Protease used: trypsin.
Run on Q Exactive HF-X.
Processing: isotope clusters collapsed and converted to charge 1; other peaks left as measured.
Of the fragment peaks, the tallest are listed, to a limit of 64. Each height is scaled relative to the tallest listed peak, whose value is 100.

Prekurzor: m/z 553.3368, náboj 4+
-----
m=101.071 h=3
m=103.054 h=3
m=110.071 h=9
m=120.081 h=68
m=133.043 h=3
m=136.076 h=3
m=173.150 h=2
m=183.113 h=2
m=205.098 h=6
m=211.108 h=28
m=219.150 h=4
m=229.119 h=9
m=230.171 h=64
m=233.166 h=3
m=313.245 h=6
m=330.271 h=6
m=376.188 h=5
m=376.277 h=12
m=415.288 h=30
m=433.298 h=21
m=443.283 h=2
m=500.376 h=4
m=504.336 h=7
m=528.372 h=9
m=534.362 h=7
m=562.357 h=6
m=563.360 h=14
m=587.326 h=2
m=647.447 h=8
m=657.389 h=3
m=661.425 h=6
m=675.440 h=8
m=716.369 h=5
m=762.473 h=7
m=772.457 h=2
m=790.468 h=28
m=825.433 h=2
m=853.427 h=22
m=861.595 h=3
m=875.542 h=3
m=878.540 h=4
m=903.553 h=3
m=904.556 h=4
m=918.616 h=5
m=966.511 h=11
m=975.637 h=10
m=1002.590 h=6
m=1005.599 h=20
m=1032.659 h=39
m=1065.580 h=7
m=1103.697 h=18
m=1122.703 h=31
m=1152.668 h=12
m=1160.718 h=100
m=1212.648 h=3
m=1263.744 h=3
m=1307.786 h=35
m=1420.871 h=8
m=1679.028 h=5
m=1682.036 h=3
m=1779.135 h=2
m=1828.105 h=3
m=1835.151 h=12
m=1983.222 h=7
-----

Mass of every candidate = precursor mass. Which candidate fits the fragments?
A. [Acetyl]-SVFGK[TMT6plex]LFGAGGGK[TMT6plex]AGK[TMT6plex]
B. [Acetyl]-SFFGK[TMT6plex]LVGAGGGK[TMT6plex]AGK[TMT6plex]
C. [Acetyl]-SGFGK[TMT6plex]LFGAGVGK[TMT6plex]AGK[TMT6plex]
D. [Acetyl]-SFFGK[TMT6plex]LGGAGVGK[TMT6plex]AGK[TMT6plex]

Choice A ([Acetyl]-SVFGK[TMT6plex]LFGAGGGK[TMT6plex]AGK[TMT6plex]). The b and y ion matches total 16 for A, 9 for B, 6 for C and 6 for D.

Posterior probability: 99%
Peak labels: {"376.277": "y1", "433.298": "y2", "504.336": "y3", "861.595": "y4", "918.616": "y5", "975.637": "y6", "1032.659": "y7", "1103.697": "y8", "1160.718": "y9", "1307.786": "y10", "1420.871": "y11", "1835.151": "y13", "229.119": "b2", "376.188": "b3", "790.468": "b5", "903.553": "b6", "415.288": "y2-H2O", "211.108": "b2-H2O", "772.457": "b5-H2O", "762.473": "a5", "205.098": "int(FG)", "528.372": "int(GK[TMT6plex]L)", "562.357": "int(FGK[TMT6plex])", "661.425": "int(VFGK[TMT6plex])", "675.440": "int(FGK[TMT6plex]L)", "120.081": "imm. F", "230.171": "intact tag"}